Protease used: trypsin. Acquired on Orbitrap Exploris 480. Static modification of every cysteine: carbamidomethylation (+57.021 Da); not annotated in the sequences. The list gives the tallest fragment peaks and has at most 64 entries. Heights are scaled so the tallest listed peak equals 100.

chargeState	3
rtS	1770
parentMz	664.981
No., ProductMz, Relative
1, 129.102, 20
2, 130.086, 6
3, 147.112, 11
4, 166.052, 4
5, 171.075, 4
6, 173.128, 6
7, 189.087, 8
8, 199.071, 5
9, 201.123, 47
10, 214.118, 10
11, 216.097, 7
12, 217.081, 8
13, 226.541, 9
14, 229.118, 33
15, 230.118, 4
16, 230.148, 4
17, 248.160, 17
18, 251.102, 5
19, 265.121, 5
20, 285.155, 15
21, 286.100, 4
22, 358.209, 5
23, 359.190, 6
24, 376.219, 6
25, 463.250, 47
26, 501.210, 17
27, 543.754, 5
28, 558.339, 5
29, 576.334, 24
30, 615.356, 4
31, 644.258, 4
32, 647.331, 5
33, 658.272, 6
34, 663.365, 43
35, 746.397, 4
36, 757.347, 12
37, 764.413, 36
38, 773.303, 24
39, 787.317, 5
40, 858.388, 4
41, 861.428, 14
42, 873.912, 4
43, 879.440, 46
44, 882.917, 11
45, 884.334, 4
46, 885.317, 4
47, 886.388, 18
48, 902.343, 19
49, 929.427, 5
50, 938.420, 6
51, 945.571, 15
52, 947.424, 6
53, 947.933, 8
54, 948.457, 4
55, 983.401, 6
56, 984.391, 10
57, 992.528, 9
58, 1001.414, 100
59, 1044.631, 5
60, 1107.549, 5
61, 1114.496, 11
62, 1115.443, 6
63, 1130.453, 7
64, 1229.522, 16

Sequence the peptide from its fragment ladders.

At charge 3+, a precursor m/z of 664.981 gives a neutral mass of 1991.921 Da.

Starting from water plus a proton (19.018), the y series reads from the C-terminus:
y1 147.112: +128.094 = K
y2 248.160: +101.048 = T
y3 376.219: +128.059 = Q
y4 463.250: +87.031 = S
y5 576.334: +113.084 = L/I
y6 663.365: +87.031 = S
y7 764.413: +101.048 = T
y8 879.440: +115.027 = D
y9 992.528: +113.088 = L/I
y10 1107.549: +115.021 = D
Taking the last y ion from MH+ leaves 885.38 = a gap, left open

From the N-terminus, the b series, with one proton (1.007) as its origin:
b2 229.118: +228.111 = maybe D + L/I, or E + V, or M + P; order not shown
b 757.347: +528.229 = a gap, left open
b 886.388: +129.041 = E
b 1001.414: +115.026 = D
b 1114.496: +113.082 = L/I
b 1229.522: +115.026 = D

Partial sequence: [228.111 Da][528.229 Da]EDLDTSLSQTK. L = Leu or Ile.

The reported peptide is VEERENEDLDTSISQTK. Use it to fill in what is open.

The gap of 228.111 is VE, calculated 228.111.
The gap of 528.229 is EREN, calculated 528.229.
Whole peptide: calculated 1991.928 Da, measured 1991.921.

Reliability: 99%
Fragment annotation: 147.112 y1 | 248.160 y2 | 376.219 y3 | 463.250 y4 | 576.334 y5 | 663.365 y6 | 764.413 y7 | 879.440 y8 | 992.528 y9 | 1107.549 y10 | 882.917 y15^2 | 229.118 b2 | 757.347 b6 | 886.388 b7 | 1001.414 b8 | 501.210 b8^2 | 1114.496 b9 | 1229.522 b10 | 129.102 y1-18 | 130.086 y1-17 | 230.148 y2-18 | 358.209 y3-18 | 359.190 y3-17 | 746.397 y7-18 | 861.428 y8-18 | 873.912 y15-18^2 | 983.401 b8-18 | 984.391 b8-17 | 201.123 a2 | 858.388 a7 | 171.075 int(TS-18) | 189.087 int(TS) | 199.071 int(DT-18) | 216.097 int(SQ) | 217.081 int(DT)